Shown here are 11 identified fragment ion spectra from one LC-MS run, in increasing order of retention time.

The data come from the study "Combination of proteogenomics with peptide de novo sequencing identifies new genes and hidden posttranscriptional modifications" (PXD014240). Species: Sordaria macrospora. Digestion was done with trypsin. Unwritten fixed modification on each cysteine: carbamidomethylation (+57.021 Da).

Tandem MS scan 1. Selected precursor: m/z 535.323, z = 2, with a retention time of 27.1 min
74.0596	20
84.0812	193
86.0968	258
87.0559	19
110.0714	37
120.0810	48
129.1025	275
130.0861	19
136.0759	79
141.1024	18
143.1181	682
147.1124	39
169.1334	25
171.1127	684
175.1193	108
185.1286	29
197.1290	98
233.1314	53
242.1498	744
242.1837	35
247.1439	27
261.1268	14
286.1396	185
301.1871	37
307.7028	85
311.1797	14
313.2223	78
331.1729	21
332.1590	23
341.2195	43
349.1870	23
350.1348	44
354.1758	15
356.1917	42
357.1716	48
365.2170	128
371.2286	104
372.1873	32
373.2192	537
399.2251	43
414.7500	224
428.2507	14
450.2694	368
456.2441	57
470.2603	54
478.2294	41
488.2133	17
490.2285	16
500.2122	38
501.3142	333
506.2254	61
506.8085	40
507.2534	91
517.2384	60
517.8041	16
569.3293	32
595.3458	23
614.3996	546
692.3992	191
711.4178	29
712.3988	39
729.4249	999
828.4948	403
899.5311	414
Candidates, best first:
* GLAVDLKPTR [99%]
Fragment matches: imm. T (74.0596); imm. K-17 (84.0812); imm. L/I (86.0968); a2 (143.1181); b2 (171.1127); y1 (175.1193); int. LA (185.1286); b3 (242.1498); int. AVD (286.1396); y5^2 (307.7028); a4 (313.2223); b4 (341.2195); y3-17 (356.1917); y6^2 (365.2170); y3 (373.2192); int. LAVD (399.2251); y7^2 (414.7500); a5 (428.2507); y8^2 (450.2694); b5 (456.2441); y4 (501.3142); y9^2 (506.8085); b6 (569.3293); y5 (614.3996); y6-18 (711.4178); y6-17 (712.3988); y6 (729.4249); y7 (828.4948); y8 (899.5311)

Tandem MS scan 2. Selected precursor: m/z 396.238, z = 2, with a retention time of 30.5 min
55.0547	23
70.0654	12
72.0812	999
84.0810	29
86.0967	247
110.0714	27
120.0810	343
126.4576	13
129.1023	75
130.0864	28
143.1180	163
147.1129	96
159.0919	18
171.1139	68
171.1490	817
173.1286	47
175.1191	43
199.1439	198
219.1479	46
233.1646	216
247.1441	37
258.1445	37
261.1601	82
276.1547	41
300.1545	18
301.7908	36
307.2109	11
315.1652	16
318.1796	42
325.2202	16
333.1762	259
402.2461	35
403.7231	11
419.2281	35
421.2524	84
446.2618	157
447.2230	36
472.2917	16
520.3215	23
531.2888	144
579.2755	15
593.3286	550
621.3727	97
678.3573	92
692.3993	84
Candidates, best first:
* VVFLGEK [99%]
Fragment matches: imm. V (72.0812); imm. K-17 (84.0810); imm. L/I (86.0967); imm. F (120.0810); y1-18 (129.1023); y1-17 (130.0864); int. LG-28 (143.1180); y1 (147.1129); int. LG (171.1139); a2 (171.1490); b2 (199.1439); int. VF-28 (219.1479); int. FL-28 (233.1646); int. VF (247.1441); y2-18 (258.1445); int. FL (261.1601); y2 (276.1547); int. LGE (300.1545); y3-18 (315.1652); int. FLG (318.1796); y3 (333.1762); y4 (446.2618); int. FLGE (447.2230); y5 (593.3286); y6 (692.3993)

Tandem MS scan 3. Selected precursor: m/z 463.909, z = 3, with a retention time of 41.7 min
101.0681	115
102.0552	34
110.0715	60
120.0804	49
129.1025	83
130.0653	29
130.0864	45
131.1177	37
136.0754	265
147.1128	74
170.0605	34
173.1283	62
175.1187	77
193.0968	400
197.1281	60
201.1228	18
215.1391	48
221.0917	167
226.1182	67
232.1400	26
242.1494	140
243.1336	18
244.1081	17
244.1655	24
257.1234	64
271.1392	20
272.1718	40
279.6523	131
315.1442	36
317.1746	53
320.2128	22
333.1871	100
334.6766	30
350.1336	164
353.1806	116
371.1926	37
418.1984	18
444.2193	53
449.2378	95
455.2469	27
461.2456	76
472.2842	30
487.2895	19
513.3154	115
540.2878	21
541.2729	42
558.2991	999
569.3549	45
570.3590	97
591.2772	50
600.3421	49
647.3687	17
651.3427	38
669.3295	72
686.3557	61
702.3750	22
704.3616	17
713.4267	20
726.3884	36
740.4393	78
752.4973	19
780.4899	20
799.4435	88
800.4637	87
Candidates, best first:
* GYELQLQPQTGR [99%]
Fragment matches: imm. E (102.0552); imm. Y (136.0754); y1 (175.1187); a2 (193.0968); int. EL-28 (215.1391); b2 (221.0917); int. QP (226.1182); y2 (232.1400); int. LQ (242.1494); int. EL (243.1336); y5-17^2 (271.1392); y5^2 (279.6523); y3 (333.1871); y6-18^2 (334.6766); b3 (350.1336); int. ELQ-18 (353.1806); int. ELQ (371.1926); y4-17 (444.2193); y8-18^2 (455.2469); y4 (461.2456); y5-18 (540.2878); y5-17 (541.2729); y5 (558.2991); b5 (591.2772); y6-17 (669.3295); y6 (686.3557); b6 (704.3616); y7 (799.4435)

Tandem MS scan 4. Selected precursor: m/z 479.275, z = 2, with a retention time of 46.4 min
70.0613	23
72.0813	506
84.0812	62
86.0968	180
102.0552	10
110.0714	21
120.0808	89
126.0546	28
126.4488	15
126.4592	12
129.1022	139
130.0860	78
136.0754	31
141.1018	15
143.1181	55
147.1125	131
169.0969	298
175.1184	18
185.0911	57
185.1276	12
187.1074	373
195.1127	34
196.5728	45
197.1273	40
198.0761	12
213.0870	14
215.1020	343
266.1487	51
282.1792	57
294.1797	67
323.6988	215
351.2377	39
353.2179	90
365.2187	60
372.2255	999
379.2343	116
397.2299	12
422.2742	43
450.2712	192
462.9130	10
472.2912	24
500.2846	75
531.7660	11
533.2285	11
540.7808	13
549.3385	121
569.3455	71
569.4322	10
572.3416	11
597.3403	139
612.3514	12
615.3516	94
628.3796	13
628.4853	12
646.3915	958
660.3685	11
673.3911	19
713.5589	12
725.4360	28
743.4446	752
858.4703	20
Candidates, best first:
* VDPPALAFK [99%]
Fragment matches: imm. V (72.0813); imm. K-17 (84.0812); imm. L/I (86.0968); imm. F (120.0808); y1-18 (129.1022); y1-17 (130.0860); int. PA-28 (141.1018); y1 (147.1125); int. PA (169.0969); int. DP-28 (185.0911); int. AL (185.1276); a2 (187.1074); int. PP (195.1127); int. DP (213.0870); b2 (215.1020); int. PPA (266.1487); int. PAL (282.1792); y2 (294.1797); y6^2 (323.6988); int. PALA (353.2179); y3 (365.2187); y7^2 (372.2255); int. PPAL (379.2343); int. PPALA (450.2712); int. PALAF (500.2846); y5 (549.3385); int. PPALAF (597.3403); y6 (646.3915); y7 (743.4446); y8 (858.4703)

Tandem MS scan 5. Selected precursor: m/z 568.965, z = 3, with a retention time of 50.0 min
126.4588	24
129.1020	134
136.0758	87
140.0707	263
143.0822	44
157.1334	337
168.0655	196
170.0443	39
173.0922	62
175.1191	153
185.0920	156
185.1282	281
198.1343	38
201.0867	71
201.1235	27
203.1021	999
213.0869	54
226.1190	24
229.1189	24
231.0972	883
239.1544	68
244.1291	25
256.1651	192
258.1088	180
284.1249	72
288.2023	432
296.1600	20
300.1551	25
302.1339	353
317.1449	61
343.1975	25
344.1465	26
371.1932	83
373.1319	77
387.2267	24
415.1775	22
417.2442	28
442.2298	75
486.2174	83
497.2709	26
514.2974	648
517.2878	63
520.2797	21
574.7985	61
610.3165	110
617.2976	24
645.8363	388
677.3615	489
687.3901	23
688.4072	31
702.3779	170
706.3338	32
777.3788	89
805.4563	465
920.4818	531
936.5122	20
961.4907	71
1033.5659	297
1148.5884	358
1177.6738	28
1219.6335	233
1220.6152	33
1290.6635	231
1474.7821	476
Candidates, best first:
* TEAIAADLDKYPELR [99%]
Fragment matches: imm. Y (136.0758); int. AA (143.0822); int. AI-28 (157.1334); int. EA-28 (173.0922); y1 (175.1191); int. AI (185.1282); int. EA (201.0867); int. DL-28 (201.1235); a2 (203.1021); b2-18 (213.0869); int. DL (229.1189); b2 (231.0972); int. DK (244.1291); int. AIA (256.1651); int. AAD (258.1088); b3-18 (284.1249); y2 (288.2023); int. ADL (300.1551); b3 (302.1339); int. DLD (344.1465); int. IAAD (371.1932); y3 (417.2442); y4-17 (497.2709); y4 (514.2974); y8^2 (517.2878); y9^2 (574.7985); y10^2 (610.3165); y11^2 (645.8363); y5 (677.3615); y12^2 (702.3779); y6 (805.4563); y7 (920.4818); y8 (1033.5659); y9 (1148.5884); y10 (1219.6335); y11 (1290.6635); y13 (1474.7821)

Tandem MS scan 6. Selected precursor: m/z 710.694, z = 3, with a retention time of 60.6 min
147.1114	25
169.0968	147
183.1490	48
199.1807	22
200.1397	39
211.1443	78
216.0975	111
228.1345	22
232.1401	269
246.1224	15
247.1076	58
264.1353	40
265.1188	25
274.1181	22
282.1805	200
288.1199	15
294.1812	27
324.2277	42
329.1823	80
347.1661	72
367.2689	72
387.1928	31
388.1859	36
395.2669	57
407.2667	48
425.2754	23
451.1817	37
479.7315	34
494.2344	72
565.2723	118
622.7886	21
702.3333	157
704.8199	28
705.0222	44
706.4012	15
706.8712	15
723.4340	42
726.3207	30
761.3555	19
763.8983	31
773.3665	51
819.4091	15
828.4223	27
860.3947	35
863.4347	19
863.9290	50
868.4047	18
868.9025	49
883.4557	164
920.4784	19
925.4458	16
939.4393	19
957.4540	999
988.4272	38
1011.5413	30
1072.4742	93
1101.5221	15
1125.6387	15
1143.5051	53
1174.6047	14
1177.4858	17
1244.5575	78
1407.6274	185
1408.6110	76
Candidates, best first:
* QYLAENGTEIKPYTDLFK [90%]
Fragment matches: y1 (147.1114); a2 (264.1353); b2-18 (274.1181); y2 (294.1812); b3-17 (388.1859); y3 (407.2667); precursor-17^3 (705.0222); y14-17^2 (819.4091); b8-17 (860.3947); y15^2 (863.4347); y7 (883.4557); b9-18 (988.4272); y8 (1011.5413); b10-18 (1101.5221)

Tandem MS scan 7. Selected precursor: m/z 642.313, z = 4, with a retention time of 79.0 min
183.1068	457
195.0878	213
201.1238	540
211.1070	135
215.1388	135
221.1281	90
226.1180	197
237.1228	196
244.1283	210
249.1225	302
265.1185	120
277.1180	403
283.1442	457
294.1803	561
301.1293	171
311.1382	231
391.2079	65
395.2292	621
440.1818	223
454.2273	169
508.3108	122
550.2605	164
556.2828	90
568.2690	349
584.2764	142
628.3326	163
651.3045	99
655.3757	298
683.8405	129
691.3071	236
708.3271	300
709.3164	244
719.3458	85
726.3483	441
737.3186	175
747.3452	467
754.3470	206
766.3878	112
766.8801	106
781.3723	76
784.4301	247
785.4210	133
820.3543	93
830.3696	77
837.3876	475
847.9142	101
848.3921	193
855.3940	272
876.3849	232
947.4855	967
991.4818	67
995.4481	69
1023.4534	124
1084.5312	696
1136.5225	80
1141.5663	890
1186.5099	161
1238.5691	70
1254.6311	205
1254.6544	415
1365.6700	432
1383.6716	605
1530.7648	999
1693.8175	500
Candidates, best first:
* EVDKNWTYFELGHYEFITFK [99%]
Fragment matches: int. GH (195.0878); a2 (201.1238); b2-18 (211.1070); int. IT (215.1388); int. TF-28 (221.1281); int. TY-28 (237.1228); int. DK (244.1283); int. TF (249.1225); int. TY (265.1185); int. FE (277.1180); int. YF-28 (283.1442); y2 (294.1803); int. NW (301.1293); int. YF (311.1382); y3 (395.2292); int. YFE (440.1818); b4-18 (454.2273); y4 (508.3108); b5-18 (568.2690); y5 (655.3757); y11-17^2 (683.8405); b6-18 (754.3470); y6 (784.4301); b7-18 (855.3940); y7 (947.4855); y8 (1084.5312); y9 (1141.5663); y10 (1254.6544); y11-18 (1365.6700); y11 (1383.6716); y12 (1530.7648); y13 (1693.8175)

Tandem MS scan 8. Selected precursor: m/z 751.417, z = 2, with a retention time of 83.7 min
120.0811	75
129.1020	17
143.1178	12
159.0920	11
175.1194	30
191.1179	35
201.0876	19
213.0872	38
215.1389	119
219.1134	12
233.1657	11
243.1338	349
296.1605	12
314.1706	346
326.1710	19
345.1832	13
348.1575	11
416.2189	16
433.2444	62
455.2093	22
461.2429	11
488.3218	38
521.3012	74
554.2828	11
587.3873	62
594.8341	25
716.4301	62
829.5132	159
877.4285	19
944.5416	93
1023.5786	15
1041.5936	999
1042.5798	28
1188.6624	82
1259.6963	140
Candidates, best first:
* LEAFPDLEVSIIR [99%]
Fragment matches: imm. F (120.0811); y1 (175.1194); int. AF-28 (191.1179); int. EA (201.0876); int. PD (213.0872); a2 (215.1389); int. AF (219.1134); b2 (243.1338); b3-18 (296.1605); b3 (314.1706); int. PDL (326.1710); int. EAF (348.1575); a4 (433.2444); b4 (461.2429); y4 (488.3218); y9^2 (521.3012); int. PDLEV (554.2828); y5 (587.3873); y10^2 (594.8341); y6 (716.4301); y7 (829.5132); y8 (944.5416); y9-18 (1023.5786); y9 (1041.5936); y10 (1188.6624); y11 (1259.6963)

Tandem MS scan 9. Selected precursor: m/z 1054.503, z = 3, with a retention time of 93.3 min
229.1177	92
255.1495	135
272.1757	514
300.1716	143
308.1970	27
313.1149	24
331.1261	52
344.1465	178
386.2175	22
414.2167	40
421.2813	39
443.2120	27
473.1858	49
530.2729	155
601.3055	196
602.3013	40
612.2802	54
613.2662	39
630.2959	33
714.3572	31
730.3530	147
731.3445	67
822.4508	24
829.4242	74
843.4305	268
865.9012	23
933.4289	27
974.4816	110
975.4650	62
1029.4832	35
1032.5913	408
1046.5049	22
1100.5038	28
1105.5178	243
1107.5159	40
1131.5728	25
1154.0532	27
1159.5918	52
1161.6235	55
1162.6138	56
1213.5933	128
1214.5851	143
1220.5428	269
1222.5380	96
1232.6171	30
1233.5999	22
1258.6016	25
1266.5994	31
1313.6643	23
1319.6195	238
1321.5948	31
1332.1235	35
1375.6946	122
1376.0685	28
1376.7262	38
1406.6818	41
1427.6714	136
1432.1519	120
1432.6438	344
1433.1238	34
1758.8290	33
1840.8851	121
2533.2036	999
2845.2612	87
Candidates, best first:
* WINSEPEAQREFGNALVDMMLEAGSNPR [90%]
Fragment matches: y2-17 (255.1495); y2 (272.1757); b2 (300.1716); int. NSE-18 (313.1149); int. NSE (331.1261); y3 (386.2175); b3 (414.2167); y5 (530.2729); y6 (601.3055); a5 (602.3013); b5-18 (612.2802); b5-17 (613.2662); b5 (630.2959); y7 (730.3530); y8 (843.4305); y9 (974.4816); y10 (1105.5178); y11 (1220.5428); y23^2 (1266.5994); y12 (1319.6195); y26-17 (2845.2612)

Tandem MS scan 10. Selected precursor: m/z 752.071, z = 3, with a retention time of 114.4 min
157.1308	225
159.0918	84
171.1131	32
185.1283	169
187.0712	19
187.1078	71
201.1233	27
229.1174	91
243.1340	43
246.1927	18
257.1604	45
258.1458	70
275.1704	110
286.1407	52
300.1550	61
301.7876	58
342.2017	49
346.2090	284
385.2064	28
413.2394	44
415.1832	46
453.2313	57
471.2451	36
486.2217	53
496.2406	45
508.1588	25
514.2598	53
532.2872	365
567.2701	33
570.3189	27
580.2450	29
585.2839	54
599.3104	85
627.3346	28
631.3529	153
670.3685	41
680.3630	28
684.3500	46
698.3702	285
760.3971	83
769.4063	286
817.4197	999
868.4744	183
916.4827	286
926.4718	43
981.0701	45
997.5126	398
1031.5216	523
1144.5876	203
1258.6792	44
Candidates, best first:
* ALEGDLVAVELLDVGEVWAQK [99%]
Fragment matches: a2 (157.1308); imm. W (159.0918); int. VA (171.1131); b2 (185.1283); int. EG (187.0712); int. DL-28 (201.1233); int. DL (229.1174); int. LE (243.1340); y2-18 (257.1604); y2-17 (258.1458); y2 (275.1704); int. GDL (286.1407); int. LEG (300.1550); int. VEL (342.2017); y3 (346.2090); int. GDLV (385.2064); int. AVEL (413.2394); int. LEGD (415.1832); int. ELLD (471.2451); b5 (486.2217); y4 (532.2872); b6 (599.3104); y5 (631.3529); b7-18 (680.3630); b7 (698.3702); y6 (760.3971); b8 (769.4063); y7 (817.4197); b9 (868.4744); y8 (916.4827); b10 (997.5126); y9 (1031.5216); y10 (1144.5876)

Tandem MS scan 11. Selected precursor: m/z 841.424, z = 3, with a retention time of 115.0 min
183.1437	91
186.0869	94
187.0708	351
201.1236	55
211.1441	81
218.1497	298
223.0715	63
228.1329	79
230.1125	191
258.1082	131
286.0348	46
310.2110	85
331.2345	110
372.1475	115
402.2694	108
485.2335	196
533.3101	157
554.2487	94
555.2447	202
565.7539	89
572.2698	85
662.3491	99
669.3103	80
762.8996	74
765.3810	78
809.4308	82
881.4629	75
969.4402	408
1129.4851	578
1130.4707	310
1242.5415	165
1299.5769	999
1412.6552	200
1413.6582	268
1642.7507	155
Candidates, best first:
* DAANLSPIVTQLGLCCFEMALAK [99%]
Fragment matches: int. AN (186.0869); b2 (187.0708); y2-17 (201.1236); int. PI (211.1441); y2 (218.1497); int. NL (228.1329); a3 (230.1125); b3 (258.1082); int. PIV (310.2110); y3 (331.2345); b4 (372.1475); y4 (402.2694); b5 (485.2335); y5 (533.3101); b6-18 (554.2487); b6-17 (555.2447); b6 (572.2698); y6 (662.3491); b7 (669.3103); b8-17 (765.3810); y7 (809.4308); b9 (881.4629); y8 (969.4402); y9 (1129.4851); y11 (1299.5769); y12 (1412.6552); y12 M+1 (1413.6582)